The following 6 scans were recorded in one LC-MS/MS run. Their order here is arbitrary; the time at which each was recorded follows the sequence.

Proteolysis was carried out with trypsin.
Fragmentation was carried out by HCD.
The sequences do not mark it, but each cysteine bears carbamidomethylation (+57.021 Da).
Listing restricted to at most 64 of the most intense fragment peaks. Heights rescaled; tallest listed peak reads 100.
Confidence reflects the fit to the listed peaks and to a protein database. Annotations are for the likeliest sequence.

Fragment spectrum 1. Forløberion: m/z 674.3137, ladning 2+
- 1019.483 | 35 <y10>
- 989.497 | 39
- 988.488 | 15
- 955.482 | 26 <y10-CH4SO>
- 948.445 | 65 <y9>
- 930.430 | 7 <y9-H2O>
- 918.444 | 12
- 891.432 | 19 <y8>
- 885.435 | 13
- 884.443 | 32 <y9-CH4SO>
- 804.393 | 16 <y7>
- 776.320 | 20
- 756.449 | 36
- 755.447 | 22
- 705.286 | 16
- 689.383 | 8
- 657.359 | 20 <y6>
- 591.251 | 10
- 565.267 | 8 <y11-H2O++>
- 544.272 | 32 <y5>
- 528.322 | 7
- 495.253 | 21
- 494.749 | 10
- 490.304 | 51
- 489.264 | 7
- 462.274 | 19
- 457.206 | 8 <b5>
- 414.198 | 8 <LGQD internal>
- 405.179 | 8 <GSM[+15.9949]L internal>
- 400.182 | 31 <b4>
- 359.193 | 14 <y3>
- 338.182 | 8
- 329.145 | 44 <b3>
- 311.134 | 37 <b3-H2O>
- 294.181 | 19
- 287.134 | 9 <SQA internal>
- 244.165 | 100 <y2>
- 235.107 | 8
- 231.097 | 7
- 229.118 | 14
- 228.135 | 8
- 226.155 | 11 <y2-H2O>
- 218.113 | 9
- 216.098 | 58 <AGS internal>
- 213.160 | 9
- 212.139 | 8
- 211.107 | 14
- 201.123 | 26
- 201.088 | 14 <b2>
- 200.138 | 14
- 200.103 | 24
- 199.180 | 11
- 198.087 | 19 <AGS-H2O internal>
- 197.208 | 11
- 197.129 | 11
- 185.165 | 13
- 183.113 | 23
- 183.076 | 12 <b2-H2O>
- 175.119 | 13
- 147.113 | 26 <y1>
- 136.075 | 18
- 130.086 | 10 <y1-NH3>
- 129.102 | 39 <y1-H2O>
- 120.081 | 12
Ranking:
1. [+42.0106]-ASQAGSM[+15.9949]LGQDPK (confidence 99%)
tR = 22.1 min

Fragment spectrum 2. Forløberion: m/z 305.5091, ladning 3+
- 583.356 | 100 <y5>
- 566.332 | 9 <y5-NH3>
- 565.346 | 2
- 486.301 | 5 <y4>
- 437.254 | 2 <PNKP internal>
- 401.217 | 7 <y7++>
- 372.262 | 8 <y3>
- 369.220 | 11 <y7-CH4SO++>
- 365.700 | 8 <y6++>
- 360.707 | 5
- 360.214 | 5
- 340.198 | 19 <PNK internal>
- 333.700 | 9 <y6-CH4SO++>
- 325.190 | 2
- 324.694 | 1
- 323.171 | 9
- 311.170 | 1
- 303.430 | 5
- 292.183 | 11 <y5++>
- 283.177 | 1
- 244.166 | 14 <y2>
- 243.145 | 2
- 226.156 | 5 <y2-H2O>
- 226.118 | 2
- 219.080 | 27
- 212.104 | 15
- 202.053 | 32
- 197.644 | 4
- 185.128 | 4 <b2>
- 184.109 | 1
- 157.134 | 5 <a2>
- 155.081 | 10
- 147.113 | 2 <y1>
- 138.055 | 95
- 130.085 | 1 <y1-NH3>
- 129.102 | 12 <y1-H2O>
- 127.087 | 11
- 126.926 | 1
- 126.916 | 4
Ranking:
1. IAM[+15.9949]PNKPK (confidence 99%)
tR = 1.5 min

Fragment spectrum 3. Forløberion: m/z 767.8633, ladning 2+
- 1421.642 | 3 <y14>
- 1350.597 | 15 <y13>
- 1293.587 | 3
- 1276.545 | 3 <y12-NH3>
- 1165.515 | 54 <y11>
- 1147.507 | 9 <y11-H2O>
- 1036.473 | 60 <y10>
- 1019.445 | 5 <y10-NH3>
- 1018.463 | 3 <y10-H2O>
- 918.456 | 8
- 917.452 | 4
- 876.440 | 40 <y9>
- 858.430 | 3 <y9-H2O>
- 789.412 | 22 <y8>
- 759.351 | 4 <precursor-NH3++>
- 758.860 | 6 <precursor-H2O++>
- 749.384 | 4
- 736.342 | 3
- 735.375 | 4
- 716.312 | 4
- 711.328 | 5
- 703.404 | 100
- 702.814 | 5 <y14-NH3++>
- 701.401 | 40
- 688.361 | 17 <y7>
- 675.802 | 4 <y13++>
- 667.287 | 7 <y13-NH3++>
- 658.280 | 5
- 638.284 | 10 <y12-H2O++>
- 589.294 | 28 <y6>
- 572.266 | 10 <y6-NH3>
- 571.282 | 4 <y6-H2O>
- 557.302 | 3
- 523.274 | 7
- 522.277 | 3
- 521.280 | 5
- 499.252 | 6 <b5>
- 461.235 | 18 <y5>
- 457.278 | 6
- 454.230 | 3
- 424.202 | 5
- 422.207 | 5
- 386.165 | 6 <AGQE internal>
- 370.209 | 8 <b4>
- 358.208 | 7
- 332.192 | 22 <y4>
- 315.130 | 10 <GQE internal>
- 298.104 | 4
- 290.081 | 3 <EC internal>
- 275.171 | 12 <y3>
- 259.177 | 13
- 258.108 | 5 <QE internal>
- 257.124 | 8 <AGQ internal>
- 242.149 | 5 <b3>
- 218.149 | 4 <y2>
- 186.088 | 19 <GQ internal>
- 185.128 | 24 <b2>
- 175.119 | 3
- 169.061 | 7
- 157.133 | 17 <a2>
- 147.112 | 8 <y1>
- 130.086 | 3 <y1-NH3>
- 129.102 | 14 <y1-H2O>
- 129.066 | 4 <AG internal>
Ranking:
1. LAGQECSTVQEGGAK (confidence 99%)
tR = 9.0 min

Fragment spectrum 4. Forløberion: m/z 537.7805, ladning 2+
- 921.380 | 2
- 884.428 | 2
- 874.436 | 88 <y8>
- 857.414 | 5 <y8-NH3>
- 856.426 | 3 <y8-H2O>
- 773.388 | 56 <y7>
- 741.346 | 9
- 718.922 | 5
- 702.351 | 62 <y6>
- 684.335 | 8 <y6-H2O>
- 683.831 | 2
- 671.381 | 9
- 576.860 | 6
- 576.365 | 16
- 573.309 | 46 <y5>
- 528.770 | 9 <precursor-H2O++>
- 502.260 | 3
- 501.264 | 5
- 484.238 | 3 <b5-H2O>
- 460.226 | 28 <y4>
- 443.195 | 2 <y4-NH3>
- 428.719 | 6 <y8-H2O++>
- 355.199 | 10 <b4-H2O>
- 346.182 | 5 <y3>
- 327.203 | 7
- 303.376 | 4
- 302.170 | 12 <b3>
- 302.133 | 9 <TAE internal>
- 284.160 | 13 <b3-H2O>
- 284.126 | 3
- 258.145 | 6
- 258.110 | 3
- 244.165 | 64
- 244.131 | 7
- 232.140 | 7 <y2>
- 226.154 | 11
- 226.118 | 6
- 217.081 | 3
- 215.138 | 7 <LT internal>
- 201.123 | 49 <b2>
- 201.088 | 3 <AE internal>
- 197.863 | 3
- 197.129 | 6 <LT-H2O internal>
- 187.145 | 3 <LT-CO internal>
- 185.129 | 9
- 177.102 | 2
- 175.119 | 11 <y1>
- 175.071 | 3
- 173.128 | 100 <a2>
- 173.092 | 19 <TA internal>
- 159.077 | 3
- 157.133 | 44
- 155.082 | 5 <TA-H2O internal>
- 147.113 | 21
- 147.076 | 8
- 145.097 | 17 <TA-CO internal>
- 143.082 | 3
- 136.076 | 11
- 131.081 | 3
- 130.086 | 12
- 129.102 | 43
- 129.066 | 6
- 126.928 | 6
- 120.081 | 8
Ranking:
1. SLTAEINNGR (confidence 99%)
tR = 16.6 min

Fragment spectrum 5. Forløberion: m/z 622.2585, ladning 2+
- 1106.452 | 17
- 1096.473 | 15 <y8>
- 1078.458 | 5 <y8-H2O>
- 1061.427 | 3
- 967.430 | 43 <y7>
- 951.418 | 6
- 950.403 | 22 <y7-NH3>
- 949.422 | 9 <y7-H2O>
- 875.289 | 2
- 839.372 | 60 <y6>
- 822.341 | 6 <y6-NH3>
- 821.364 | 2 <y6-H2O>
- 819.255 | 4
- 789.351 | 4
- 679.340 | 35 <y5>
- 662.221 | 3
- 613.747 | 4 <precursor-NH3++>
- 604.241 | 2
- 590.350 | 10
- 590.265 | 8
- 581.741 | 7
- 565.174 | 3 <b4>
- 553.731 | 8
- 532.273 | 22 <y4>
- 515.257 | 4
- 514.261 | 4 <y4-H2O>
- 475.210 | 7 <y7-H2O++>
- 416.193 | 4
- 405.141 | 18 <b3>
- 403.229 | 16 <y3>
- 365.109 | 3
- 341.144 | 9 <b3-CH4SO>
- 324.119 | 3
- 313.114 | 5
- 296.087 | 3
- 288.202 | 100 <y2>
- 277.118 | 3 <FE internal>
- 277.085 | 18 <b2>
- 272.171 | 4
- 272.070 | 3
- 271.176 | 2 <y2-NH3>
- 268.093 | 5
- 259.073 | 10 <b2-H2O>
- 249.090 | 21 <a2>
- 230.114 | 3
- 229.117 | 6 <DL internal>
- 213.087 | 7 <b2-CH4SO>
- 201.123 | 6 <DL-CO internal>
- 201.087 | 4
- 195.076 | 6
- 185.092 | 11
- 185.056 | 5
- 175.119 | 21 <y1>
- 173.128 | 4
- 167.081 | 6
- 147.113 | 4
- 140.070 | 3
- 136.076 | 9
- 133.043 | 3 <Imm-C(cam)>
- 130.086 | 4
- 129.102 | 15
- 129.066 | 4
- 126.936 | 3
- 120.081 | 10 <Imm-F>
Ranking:
1. M[+15.9949]EQCFEDLR (confidence 99%)
tR = 21.8 min

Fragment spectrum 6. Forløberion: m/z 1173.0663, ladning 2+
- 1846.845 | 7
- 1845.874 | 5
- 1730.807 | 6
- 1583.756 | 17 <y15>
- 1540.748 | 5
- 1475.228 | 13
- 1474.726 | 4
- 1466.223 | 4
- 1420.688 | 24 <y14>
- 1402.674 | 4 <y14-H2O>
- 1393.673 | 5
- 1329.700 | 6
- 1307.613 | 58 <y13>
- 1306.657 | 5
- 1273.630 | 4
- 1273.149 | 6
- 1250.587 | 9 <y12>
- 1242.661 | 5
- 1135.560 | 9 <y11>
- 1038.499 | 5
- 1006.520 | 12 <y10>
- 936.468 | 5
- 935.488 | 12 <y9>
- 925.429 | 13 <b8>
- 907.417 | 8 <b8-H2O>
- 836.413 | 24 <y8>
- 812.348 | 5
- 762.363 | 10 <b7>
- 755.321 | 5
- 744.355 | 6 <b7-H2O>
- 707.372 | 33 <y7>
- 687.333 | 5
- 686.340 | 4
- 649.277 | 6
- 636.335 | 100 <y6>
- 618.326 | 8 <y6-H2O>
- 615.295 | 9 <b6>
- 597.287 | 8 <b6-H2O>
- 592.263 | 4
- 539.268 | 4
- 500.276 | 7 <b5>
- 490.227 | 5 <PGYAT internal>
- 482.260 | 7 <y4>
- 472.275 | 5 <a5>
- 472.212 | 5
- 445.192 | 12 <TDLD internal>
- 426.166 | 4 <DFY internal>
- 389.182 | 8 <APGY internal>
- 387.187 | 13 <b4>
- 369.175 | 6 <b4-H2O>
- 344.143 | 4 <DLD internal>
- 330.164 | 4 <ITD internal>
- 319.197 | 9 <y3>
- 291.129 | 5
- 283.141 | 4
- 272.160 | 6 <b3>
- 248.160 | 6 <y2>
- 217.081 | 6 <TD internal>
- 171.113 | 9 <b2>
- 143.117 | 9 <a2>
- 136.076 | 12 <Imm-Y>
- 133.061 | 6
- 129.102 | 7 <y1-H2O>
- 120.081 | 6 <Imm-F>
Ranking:
1. GITDLDFYIGDEAVEAPGYATK (confidence 99%)
tR = 68.0 min